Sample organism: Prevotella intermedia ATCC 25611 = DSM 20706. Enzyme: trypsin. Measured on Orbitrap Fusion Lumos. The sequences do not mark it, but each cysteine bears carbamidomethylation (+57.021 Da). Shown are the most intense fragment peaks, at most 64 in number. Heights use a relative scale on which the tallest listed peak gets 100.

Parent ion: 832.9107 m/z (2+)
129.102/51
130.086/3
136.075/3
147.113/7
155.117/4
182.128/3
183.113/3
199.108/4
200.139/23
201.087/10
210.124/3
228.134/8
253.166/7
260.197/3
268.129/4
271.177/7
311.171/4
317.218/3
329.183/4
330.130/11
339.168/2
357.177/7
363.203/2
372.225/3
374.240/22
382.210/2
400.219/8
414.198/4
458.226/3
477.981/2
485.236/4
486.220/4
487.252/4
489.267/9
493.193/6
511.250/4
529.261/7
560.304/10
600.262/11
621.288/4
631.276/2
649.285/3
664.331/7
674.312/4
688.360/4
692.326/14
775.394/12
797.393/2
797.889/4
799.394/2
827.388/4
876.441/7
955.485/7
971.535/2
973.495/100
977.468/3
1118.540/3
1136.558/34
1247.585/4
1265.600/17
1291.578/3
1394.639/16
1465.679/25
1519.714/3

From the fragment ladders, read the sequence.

Precursor: m/z 832.9107; charge: 2+; neutral mass: 1663.807 Da.

Take water plus a proton (19.018) as the start and read the y series from the C-terminus:
y1 147.113: +128.095 = K
y2 260.197: +113.084 = L/I
y3 317.218: +57.021 = G
y4 374.240: +57.022 = G
y5 489.267: +115.027 = D
y6 560.304: +71.037 = A
y7 688.360: +128.056 = Q
y8 775.394: +87.034 = S
y9 876.441: +101.047 = T
y10 973.495: +97.054 = P
y11 1136.558: +163.063 = Y
y12 1265.600: +129.042 = E
y13 1394.639: +129.039 = E
y14 1465.679: +71.040 = A
The gap from the last y ion to the whole peptide (MH+) is 199.14, which corresponds to a gap (could be A + K, in either order)

b ions read from the N-terminal end; the starting point is a proton (1.007):
b2 200.139: +199.132 = a gap (could be A + K, in either order)
b3 271.177: +71.038 = A
b4 400.219: +129.042 = E
b5 529.261: +129.042 = E
b6 692.326: +163.065 = Y
b 1291.578: +599.252 = a stretch of undetermined residues

Combined: <199.132>AEEYPTSQADGGLK. These steps give only the mass of each gap. L stands for leucine or isoleucine, which have the same mass.

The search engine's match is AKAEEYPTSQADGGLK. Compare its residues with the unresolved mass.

The gap of 199.132 is AK, calculated 199.132.
Whole peptide: calculated 1663.805 Da, measured 1663.807.

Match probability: 99%
Assigned peaks: 147.113 y1 | 260.197 y2 | 317.218 y3 | 374.240 y4 | 489.267 y5 | 560.304 y6 | 688.360 y7 | 775.394 y8 | 876.441 y9 | 973.495 y10 | 487.252 y10 2+ | 1136.558 y11 | 1265.600 y12 | 1394.639 y13 | 1465.679 y14 | 797.393 y15 2+ | 200.139 b2 | 271.177 b3 | 400.219 b4 | 529.261 b5 | 692.326 b6 | 1291.578 b12 | 129.102 y1-H2O | 130.086 y1-NH3 | 955.485 y10-H2O | 1118.540 y11-H2O | 1247.585 y12-H2O | 182.128 b2-H2O | 183.113 b2-NH3 | 253.166 b3-H2O | 382.210 b4-H2O | 511.250 b5-H2O | 674.312 b6-H2O | 372.225 a4 | 664.331 a6 | 199.108 internal-PT | 201.087 internal-AE | 228.134 internal-GGL | 311.171 internal-KAE-H2O | 329.183 internal-KAE | 330.130 internal-AEE | 414.198 internal-PTSQ | 458.226 internal-KAEE | 485.236 internal-PTSQA | 493.193 internal-AEEY | 600.262 internal-PTSQAD | 136.075 immonium Y